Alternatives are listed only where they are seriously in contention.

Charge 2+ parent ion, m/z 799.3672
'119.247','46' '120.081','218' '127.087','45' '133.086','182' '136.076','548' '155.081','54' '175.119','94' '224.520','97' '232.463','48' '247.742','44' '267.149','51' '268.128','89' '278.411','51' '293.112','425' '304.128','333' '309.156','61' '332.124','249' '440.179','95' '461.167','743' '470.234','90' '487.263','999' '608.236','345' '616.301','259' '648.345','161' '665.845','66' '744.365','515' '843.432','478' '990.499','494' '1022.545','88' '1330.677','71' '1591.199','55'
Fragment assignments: [(175.119, "y1 +R"), (487.263, "y4 +PQS"), (616.301, "y5 +E"), (744.365, "y6 +Q"), (843.432, "y7 +V"), (990.499, "y8 +F"), (332.124, "b3 +[Gln->pyro-Glu]-QGY"), (461.167, "b4 +E"), (608.236, "b5 +F"), (470.234, "y4-NH3"), (304.128, "a3"), (293.112, "internal YE"), (440.179, "internal YEF"), (120.081, "imm(F)"), (136.076, "imm(Y)")]
Call: [Gln->pyro-Glu]-QGYEFFVQEPQSR 0.99
Chemical formula: C73H100N18O23
Monoisotopic mass: 1596.7209 Da
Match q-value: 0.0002
Protein match: NADH dehydrogenase [ubiquinone] iron-sulfur protein 4, mitochondrial (BJF96_g9080, A0A2J8BS60)
Protein positions: 163-175
Stretches of unproven order: Q1-Y3, P10-S12

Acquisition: In terms of species, the sample is from Verticillium dahliae JR2. Mycelium grown 5 days in potato dextrose medium; protein extraction, GFP-Trap agarose pull-down, chloroform-methanol extraction, trypsin digest with RapiGest, StageTip cleanup; nanoLC-MS/MS on Q Exactive HF (HCD), MaxQuant/Perseus label-free analysis. Sample details: strain: JR2; material: mycelium; medium: potato dextrose medium; time: 5 days growth; extract: GFP-Trap pull-down eluate. The sample was digested using trypsin. For these measurements the instrument was Q Exactive HF. These are deconvoluted peaks, so an ion of higher charge, the precursor included, can appear at its 1+ m/z.